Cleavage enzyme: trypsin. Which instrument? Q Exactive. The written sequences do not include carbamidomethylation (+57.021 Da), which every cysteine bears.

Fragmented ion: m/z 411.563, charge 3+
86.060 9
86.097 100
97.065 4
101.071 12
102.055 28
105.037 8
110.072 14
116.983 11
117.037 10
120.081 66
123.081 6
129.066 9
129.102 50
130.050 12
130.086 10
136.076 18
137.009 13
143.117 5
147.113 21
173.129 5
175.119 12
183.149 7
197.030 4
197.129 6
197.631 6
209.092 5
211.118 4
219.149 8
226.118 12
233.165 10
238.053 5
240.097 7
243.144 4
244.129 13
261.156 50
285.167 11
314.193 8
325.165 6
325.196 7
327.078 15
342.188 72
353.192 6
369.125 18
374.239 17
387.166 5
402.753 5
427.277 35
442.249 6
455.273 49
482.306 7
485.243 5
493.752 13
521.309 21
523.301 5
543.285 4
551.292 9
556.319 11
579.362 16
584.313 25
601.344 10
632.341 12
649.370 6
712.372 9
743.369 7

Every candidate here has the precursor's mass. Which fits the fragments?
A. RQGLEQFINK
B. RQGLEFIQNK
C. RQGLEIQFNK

Best fit: A

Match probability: 0.99
Ions assigned: imm. L/I (86.097) | imm. Q (101.071) | imm. E (102.055) | imm. F (120.081) | y1-H2O (129.102) | y1-NH3 (130.086) | y1 (147.113) | y2-H2O (243.144) | y2-NH3 (244.129) | y2 (261.156) | b2 (285.167) | a3 (314.193) | b3-NH3 (325.165) | b3 (342.188) | y3 (374.239) | a4 (427.277) | b4 (455.273) | y4 (521.309) | a5 (556.319) | b5 (584.313) | y5-NH3 (632.341) | y5 (649.370) | b6 (712.372)